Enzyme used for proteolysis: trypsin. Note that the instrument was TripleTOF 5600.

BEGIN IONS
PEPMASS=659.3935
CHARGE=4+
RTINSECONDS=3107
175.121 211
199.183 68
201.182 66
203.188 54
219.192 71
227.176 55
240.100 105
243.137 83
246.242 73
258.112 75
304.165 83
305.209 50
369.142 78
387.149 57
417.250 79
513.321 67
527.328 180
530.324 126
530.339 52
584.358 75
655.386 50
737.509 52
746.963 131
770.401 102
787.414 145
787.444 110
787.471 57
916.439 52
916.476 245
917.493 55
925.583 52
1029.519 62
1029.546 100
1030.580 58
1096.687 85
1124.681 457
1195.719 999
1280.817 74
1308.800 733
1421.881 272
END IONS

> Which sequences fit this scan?
[+304.2054]-K[+304.2054]TSQAALLALLEQELIER
Probability: 0.99

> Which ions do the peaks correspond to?
175.12 [y1]; 304.17 [y2]; 417.25 [y3]; 530.32 [y4]; 787.44 [y6]; 916.48 [y7]; 1029.55 [y8]; 737.51 [b1]; 925.58 [b3]; 527.33 [b4++]; 1124.68 [b5]; 1195.72 [b6]; 1308.80 [b7]; 1421.88 [b8]; 746.96 [b9++]; 770.40 [y6-NH3]; 1096.69 [a5]; 227.18 [LL internal]; 387.15 [EQE internal]; 305.21 [intact tag]